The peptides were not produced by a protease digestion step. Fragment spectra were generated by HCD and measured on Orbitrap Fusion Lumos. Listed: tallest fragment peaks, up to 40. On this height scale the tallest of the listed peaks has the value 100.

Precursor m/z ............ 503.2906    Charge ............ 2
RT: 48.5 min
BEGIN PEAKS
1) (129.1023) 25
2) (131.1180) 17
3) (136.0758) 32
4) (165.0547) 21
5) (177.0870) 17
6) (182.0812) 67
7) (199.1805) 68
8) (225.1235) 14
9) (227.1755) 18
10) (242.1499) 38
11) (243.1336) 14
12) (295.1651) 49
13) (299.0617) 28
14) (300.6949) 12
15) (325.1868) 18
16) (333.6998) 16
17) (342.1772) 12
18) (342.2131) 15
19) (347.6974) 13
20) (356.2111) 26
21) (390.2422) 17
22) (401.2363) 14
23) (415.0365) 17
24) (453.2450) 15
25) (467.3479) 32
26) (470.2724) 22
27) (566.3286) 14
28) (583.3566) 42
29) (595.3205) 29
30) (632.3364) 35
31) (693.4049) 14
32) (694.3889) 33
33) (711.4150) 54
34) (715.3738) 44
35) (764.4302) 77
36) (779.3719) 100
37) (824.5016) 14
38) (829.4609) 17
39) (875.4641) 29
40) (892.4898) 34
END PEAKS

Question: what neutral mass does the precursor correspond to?
The m/z less the proton mass (1.00728), all multiplied by 2, is 1004.567 Da.

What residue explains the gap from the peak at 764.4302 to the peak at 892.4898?
A residue mass of 128.0586, that of glutamine (Q), matches the observed gap of 128.0596.

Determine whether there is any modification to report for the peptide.
No, nothing to report.

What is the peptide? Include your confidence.
IQKNVQLY
ID confidence: high, 95%

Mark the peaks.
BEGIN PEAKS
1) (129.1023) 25 [?]
2) (131.1180) 17 [?]
3) (136.0758) 32 [immonium Y]
4) (165.0547) 21 [?]
5) (177.0870) 17 [?]
6) (182.0812) 67 [y1]
7) (199.1805) 68 [?]
8) (225.1235) 14 [b2-17]
9) (227.1755) 18 [?]
10) (242.1499) 38 [b2]
11) (243.1336) 14 [?]
12) (295.1651) 49 [y2]
13) (299.0617) 28 [?]
14) (300.6949) 12 [?]
15) (325.1868) 18 [?]
16) (333.6998) 16 [?]
17) (342.1772) 12 [int. NVQ]
18) (342.2131) 15 [int. KNV]
19) (347.6974) 13 [b6-17^2+]
20) (356.2111) 26 [b6^2+]
21) (390.2422) 17 [?]
22) (401.2363) 14 [?]
23) (415.0365) 17 [?]
24) (453.2450) 15 [?]
25) (467.3479) 32 [?]
26) (470.2724) 22 [int. QKNV]
27) (566.3286) 14 [b5-17]
28) (583.3566) 42 [b5]
29) (595.3205) 29 [?]
30) (632.3364) 35 [?]
31) (693.4049) 14 [b6-18]
32) (694.3889) 33 [b6-17]
33) (711.4150) 54 [b6]
34) (715.3738) 44 [?]
35) (764.4302) 77 [y6]
36) (779.3719) 100 [?]
37) (824.5016) 14 [b7]
38) (829.4609) 17 [?]
39) (875.4641) 29 [y7-17]
40) (892.4898) 34 [y7]
END PEAKS

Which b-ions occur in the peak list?
b2, b5, b6 and b7.